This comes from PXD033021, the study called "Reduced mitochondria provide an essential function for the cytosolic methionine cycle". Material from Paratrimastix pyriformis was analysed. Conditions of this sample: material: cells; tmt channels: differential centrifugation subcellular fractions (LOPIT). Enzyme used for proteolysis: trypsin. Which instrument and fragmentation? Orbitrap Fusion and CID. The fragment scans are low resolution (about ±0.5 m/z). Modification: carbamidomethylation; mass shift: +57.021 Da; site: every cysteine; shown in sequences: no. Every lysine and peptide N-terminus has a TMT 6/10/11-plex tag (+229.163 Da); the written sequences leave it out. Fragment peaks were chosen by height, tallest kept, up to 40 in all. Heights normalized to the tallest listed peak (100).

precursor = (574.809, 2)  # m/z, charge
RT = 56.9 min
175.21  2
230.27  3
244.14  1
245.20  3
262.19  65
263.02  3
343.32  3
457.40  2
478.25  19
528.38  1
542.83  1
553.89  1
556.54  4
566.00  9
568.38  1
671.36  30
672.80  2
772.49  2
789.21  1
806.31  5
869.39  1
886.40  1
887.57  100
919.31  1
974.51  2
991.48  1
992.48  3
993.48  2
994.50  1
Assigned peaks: 175.21 -> y1 | 262.19 -> y2 | 478.25 -> y4 | 806.31 -> y7 | 343.32 -> b1 | 457.40 -> b2 | 556.54 -> b3 | 671.36 -> b4 | 772.49 -> b5 | 887.57 -> b6 | 974.51 -> b7 | 245.20 -> y2-17 | 528.38 -> a3 | 566.00 -> precursor-18^2
Peptide: INVDTDSR
ID confidence: 99%
Modified residues: only the fixed ones
Calculated mass: 1147.6036 Da
Bonds covered: 7 of 7
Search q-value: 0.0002
Organism: Paratrimastix pyriformis
Residues whose order the peaks leave open: none